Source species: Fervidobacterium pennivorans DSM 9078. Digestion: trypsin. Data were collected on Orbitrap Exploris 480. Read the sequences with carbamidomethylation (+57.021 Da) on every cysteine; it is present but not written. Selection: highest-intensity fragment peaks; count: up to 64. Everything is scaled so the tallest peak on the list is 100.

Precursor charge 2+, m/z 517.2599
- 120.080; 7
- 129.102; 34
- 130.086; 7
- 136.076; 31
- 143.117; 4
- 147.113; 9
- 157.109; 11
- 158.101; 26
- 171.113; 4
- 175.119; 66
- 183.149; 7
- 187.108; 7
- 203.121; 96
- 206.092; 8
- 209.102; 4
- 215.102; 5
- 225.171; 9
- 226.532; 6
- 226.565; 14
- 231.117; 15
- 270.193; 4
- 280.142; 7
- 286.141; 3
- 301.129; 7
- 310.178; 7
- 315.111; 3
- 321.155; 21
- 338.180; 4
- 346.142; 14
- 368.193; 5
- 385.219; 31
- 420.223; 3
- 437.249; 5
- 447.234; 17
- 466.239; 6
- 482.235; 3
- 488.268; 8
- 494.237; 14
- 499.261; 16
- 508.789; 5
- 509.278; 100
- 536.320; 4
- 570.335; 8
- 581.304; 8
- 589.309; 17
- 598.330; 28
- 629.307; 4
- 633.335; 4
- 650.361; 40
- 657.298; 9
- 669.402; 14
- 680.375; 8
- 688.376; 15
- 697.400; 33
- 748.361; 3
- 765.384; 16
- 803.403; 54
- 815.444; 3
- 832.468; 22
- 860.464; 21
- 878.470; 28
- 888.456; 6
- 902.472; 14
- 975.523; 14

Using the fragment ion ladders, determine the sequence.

Taking the precursor at m/z 517.2599 with its charge of 2+, we get a neutral mass of 1032.505 Da.

y series, C-terminal end first, starting from the mass of water plus a proton (19.018):
y1 147.113: +128.095 = K
y2 310.178: +163.065 = Y
y3 447.234: +137.056 = H
y5 589.309: +142.075 = possibly A + A
y6 688.376: +99.067 = V
y7 803.403: +115.027 = D
y8 902.472: +99.069 = V
Last y -> MH+ (whole peptide): 131.04 = M

b series, read from the N-terminus, starting from a proton (1.007):
b2 231.117: +230.110 = a gap, perhaps E + T, or M + V
b3 346.142: +115.025 = D

The steps fix MVDV[142.075 Da]HYK, where a mass stands for residues that they leave open.

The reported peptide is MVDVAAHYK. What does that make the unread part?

AA accounts for the 142.075 gap (calc. 142.074).
Its calculated mass is 1032.506 Da, and the precursor gives 1032.505.

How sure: 0.99
Peak assignments:
* 129.102 = y1-H2O
* 130.086 = y1-NH3
* 136.076 = imm(Y)
* 147.113 = y1
* 203.121 = a2
* 231.117 = b2
* 280.142 = int AAH
* 286.141 = int DVA
* 310.178 = y2
* 346.142 = b3
* 447.234 = y3
* 589.309 = y5
* 688.376 = y6
* 803.403 = y7
* 902.472 = y8
Probably co-isolated: RLDNVVYR, charge 2, m/z 517.79; its peaks: y1 175.119, b2 270.193, y2 338.180, b3 385.219, y3 437.249, b4 499.261, y4 536.320, b5 598.330, y5 650.361, b6 697.400, y6 765.384, b7 860.464, y7 878.470